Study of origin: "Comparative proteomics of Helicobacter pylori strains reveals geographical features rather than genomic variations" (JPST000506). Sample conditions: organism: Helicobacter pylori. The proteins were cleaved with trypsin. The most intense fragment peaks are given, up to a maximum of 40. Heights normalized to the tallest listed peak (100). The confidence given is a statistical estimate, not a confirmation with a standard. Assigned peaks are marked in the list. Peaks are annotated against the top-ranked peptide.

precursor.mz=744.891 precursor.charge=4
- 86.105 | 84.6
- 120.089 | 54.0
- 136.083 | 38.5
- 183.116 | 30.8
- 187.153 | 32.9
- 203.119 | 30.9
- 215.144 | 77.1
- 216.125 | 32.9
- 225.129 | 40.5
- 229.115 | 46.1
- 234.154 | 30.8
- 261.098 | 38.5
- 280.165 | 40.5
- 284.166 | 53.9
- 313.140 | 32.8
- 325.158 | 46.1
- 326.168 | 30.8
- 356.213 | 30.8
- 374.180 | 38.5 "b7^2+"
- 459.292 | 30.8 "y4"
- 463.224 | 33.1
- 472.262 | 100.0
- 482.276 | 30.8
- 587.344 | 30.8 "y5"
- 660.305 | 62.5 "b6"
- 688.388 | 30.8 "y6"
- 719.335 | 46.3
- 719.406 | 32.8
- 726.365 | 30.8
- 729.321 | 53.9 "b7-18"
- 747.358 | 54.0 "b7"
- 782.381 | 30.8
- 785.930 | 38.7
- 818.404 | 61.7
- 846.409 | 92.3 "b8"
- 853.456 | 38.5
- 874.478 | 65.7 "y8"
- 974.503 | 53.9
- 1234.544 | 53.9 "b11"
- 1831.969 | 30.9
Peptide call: IRSDMGSVQMELVTTINNISVTQVNVK (90%)
Modifications: none; Formula: C125H218N36O43S2; Calculated mass: 2975.5420 Da; Share of listed intensity explained: 28%; Bonds covered: 8 of 26; Organism: Helicobacter pylori; Observed mass: 2975.535 Da